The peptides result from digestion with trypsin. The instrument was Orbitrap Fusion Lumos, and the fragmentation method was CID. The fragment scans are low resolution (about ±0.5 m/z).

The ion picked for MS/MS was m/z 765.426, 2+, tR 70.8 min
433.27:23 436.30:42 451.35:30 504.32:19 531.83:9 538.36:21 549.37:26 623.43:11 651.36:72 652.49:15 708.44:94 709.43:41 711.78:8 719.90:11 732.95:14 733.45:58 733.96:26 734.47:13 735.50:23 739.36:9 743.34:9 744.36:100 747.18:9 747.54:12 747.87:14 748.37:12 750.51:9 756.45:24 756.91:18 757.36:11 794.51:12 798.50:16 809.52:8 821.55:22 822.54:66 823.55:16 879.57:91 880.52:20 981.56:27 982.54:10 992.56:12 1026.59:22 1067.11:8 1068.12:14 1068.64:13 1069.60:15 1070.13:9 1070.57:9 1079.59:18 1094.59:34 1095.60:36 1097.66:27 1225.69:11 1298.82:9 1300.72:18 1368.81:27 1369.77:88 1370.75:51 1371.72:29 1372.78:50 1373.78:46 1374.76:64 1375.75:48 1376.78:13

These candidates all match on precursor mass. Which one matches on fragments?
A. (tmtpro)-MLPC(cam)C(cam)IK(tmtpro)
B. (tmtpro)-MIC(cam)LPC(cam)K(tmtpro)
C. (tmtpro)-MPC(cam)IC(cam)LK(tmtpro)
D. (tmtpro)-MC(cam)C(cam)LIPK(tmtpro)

(tmtpro)-MIC(cam)LPC(cam)K(tmtpro), choice B. Matched fragment ions of the b and y series: 6 for A, 9 for B, 4 for C and 6 for D.

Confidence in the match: 98%
Peaks accounted for: 433.27 -> y1-18, 436.30 -> b1, 451.35 -> y1, 549.37 -> b2, 708.44 -> y3, 756.45 -> parent-18^2+, 794.51 -> a4, 821.55 -> y4, 822.54 -> b4, 823.55 -> b4 M+1, 981.56 -> y5, 982.54 -> y5 M+1, 1079.59 -> b6, 1094.59 -> y6